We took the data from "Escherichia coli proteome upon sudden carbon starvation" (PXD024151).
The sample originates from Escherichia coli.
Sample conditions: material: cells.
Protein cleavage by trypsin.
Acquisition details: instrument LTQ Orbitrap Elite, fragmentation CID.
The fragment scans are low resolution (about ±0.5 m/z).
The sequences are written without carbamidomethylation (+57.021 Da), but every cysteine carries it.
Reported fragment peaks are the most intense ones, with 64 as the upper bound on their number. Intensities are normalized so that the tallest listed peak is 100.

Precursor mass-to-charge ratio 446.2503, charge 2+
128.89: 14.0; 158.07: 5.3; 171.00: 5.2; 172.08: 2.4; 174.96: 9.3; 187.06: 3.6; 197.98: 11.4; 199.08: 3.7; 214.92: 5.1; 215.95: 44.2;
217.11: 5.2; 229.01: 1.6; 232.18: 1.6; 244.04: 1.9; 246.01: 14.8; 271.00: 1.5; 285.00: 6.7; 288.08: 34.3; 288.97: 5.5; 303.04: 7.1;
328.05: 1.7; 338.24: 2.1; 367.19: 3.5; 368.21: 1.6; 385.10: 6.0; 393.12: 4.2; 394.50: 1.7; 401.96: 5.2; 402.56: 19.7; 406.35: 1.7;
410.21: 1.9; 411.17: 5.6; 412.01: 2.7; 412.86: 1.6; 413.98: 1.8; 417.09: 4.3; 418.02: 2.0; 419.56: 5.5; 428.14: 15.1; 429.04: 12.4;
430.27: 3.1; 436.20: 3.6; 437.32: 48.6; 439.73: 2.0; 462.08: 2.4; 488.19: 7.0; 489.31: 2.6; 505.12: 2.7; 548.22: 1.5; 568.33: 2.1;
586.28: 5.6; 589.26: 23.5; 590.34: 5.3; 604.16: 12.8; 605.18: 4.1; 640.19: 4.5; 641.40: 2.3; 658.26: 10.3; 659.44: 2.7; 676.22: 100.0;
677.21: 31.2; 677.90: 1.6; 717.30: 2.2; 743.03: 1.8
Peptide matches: {"SKSTAEIR": "firm"}
PTMs: none
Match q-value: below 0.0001
Organism: Escherichia coli
Neutral mass: 890.486 Da
Annotation: y1-NH3 (158.07) | y1 (174.96) | b2-H2O (197.98) | b2 (215.95) | b3-H2O (285.00) | y2 (288.08) | b3 (303.04) | y7^2 (402.56) | y3 (417.09) | precursor-H2O^2 (437.32) | y4 (488.19) | y4 iso1 (489.31) | y5 (589.26) | y5 iso1 (590.34) | b6 (604.16) | b6 iso1 (605.18) | y6-H2O (658.26) | y6-H2O iso1 (659.44) | y6 (676.22) | y6 iso1 (677.21) | b7 (717.30)